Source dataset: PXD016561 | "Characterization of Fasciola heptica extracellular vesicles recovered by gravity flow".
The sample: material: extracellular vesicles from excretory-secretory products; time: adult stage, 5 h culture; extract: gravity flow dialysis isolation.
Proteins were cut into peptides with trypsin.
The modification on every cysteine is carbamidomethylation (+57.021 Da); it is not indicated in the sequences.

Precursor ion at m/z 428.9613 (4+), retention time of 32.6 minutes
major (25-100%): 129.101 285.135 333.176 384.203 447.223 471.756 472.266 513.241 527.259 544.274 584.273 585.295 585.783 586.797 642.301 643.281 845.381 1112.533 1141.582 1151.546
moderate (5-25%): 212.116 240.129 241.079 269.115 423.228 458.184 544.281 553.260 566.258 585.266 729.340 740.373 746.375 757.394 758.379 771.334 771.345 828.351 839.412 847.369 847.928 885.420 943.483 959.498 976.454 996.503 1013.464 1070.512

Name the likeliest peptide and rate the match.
{"FHVEEEGKGVGPNGEK": 0.99}

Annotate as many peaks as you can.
[(333.176, "y3"), (447.223, "y4"), (544.274, "y5"), (757.394, "y8"), (471.756, "y10(2+)"), (285.135, "b2"), (384.203, "b3"), (513.241, "b4"), (771.334, "b6"), (828.351, "b7"), (1013.464, "b9"), (1112.533, "b10"), (129.101, "y1-H2O"), (584.273, "y6-NH3"), (1151.546, "b11-H2O")]

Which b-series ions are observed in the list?
b2, b3, b4, b6, b7, b9 and b10.

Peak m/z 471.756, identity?
The m/z 471.756 peak is y10(2+), meaning the last 10 residues (GKGVGPNGEK), charge 2+.